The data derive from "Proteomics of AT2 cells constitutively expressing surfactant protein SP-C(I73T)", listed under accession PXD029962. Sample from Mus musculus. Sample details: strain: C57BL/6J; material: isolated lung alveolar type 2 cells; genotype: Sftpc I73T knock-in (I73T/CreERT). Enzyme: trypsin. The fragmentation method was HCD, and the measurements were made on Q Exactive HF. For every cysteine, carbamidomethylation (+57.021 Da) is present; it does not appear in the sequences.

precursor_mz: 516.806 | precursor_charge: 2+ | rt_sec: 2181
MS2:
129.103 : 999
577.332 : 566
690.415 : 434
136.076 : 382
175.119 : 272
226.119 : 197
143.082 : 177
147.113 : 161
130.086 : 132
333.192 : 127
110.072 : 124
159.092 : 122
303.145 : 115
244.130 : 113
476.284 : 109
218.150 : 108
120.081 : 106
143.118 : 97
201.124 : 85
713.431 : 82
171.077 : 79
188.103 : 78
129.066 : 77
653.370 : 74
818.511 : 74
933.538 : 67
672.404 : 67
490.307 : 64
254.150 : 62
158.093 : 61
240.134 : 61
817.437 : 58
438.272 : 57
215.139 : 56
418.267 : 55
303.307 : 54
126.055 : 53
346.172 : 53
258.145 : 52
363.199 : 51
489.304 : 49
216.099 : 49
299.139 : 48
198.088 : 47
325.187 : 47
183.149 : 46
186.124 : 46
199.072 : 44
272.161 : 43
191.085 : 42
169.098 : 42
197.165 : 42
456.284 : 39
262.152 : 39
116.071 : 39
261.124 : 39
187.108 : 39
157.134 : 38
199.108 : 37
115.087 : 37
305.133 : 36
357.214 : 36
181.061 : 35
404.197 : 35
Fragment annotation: y1-NH3+ = 158.093, y1+ = 175.119, a2+ = 187.108, y2+ = 262.152, b3-H2O+ = 325.187, y3-NH3+ = 346.172, internal DKL = 357.214, y3+ = 363.199, b4-H2O+ = 438.272, b4+ = 456.284, y4+ = 476.284, y5+ = 577.332, y6-H2O+ = 672.404, y6+ = 690.415, y7+ = 818.511, y8+ = 933.538
Assignment: VDKLTLTSR
Est. probability: 0.99
Modified residues: none
Elemental formula: C44H81N13O15
Calculated monoisotopic mass: 1031.5975 Da
Share of listed intensity explained: 30%
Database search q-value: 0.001
Species: Mus musculus
Residues the ladder does not order: none